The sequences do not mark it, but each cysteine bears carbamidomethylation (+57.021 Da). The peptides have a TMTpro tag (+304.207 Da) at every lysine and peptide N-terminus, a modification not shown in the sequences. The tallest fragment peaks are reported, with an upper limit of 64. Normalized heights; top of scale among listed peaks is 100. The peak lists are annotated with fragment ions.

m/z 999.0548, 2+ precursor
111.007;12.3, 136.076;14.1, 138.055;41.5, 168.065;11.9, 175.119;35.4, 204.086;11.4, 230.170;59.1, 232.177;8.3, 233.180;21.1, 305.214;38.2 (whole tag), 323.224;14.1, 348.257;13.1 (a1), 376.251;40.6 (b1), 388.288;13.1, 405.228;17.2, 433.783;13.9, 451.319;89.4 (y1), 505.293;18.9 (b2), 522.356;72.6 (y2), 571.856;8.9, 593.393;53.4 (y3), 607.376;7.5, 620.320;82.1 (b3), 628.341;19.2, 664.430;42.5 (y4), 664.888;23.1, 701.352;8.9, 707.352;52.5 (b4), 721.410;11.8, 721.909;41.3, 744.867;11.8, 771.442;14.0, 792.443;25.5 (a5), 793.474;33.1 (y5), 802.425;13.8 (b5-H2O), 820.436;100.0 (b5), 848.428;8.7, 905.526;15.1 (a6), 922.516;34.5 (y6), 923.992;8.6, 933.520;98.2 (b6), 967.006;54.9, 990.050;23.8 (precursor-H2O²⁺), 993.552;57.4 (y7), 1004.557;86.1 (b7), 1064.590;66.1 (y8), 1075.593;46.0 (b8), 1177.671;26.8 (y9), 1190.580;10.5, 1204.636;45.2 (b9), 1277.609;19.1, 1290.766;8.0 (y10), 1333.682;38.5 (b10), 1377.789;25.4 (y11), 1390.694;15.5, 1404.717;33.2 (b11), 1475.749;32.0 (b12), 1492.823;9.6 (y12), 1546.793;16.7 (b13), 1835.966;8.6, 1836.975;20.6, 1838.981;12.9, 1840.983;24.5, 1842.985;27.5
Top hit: AEDSLLAAEEAAAK (99%)
Modified residues: only the fixed ones
Elemental formula: C74[13C]14H147N17[15N]4O30
Error: -1.2 ppm
Intensity explained: 68%
Stretches of unproven order: none

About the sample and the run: This sample is of Homo sapiens origin. Digestion of the proteins employed trypsin. The measurements used Orbitrap Exploris 480 as the mass spectrometer and HCD for fragmentation.